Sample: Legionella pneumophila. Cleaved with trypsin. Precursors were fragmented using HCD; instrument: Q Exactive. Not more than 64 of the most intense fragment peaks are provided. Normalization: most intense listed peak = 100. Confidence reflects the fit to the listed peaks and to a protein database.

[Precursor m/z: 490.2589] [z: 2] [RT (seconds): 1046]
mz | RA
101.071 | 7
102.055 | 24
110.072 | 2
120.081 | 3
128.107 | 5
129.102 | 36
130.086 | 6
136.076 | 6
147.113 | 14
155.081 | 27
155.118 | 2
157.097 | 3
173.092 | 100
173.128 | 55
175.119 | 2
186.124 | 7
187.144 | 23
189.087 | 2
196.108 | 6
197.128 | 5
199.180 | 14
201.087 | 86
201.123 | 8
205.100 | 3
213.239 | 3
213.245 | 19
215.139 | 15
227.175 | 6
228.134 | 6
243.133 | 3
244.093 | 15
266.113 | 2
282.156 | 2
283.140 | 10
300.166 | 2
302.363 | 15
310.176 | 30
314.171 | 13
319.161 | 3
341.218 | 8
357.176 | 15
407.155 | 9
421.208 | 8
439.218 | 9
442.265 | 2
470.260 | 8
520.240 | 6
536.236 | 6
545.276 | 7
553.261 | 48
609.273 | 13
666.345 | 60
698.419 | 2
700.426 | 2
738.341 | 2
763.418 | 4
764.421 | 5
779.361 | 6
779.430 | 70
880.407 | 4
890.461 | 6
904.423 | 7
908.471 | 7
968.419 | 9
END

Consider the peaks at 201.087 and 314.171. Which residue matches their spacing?
The two peaks differ by 113.084; this matches leucine or isoleucine (L/I), residue mass 113.084.

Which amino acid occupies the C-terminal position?
Residue: lysine (K).

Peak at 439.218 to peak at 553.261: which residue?
Subtraction gives 114.043, which matches the residue mass of asparagine (N) (114.043).

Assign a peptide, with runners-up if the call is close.
1. AEIINEYK (0.99)

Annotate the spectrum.
imm. E at 102.06, y1-H2O at 129.10, y1-NH3 at 130.09, imm. Y at 136.08, y1 at 147.11, a2 at 173.09, internal II-CO at 199.18, b2 at 201.09, internal EI-CO at 215.14, internal II at 227.18, internal IN at 228.13, internal EI at 243.13, internal NE at 244.09, y2 at 310.18, b3 at 314.17, internal IIN at 341.22, internal INE at 357.18, internal NEY at 407.16, y3-H2O at 421.21, y3 at 439.22, internal EIIN at 470.26, internal INEY at 520.24, y4-NH3 at 536.24, y4 at 553.26, y5 at 666.35, y6 at 779.43, y7-H2O at 890.46, y7 at 908.47

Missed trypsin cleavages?
No.

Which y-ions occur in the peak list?
y1, y2, y3, y4, y5, y6 and y7.